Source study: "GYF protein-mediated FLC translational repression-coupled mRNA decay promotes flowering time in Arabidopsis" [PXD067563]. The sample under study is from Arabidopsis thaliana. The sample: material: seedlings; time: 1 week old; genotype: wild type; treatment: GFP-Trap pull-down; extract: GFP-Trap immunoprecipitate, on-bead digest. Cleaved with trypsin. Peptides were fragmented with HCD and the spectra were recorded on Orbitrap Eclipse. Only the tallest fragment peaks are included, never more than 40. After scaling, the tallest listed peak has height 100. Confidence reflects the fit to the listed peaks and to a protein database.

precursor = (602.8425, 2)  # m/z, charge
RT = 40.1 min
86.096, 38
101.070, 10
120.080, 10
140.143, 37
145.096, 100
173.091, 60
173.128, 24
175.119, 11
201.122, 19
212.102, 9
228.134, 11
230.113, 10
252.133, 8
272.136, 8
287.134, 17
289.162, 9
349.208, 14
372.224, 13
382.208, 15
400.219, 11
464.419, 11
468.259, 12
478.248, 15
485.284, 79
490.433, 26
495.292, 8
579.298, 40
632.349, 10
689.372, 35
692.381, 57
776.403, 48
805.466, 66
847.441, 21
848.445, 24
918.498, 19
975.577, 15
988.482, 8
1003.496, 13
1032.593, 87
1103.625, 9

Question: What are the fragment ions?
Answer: y3 = 349.21, y4 = 478.25, y5 = 579.30, y6 = 692.38, y7 = 805.47, y9 = 975.58, y10 = 1032.59, y11 = 1103.63, b2 = 173.09, b3 = 230.11, b4 = 287.13, b5 = 400.22, b3-18 = 212.10, b5-18 = 382.21, b6-18 = 495.29, a2 = 145.10, a5 = 372.22, int GGL = 228.13, imm L/I = 86.10

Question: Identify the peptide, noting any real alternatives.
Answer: TAGGLLLTETTK
Est. probability: 0.99
Competing matches: none found

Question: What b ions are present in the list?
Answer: b2, b3, b4 and b5.

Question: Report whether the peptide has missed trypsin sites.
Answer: Zero.

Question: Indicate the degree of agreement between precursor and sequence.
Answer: Against the calculated m/z of 602.8428, the error is -0.5 ppm.

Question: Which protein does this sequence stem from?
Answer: 20 kDa chaperonin, chloroplastic (CPN20, O65282), residues 178 to 189.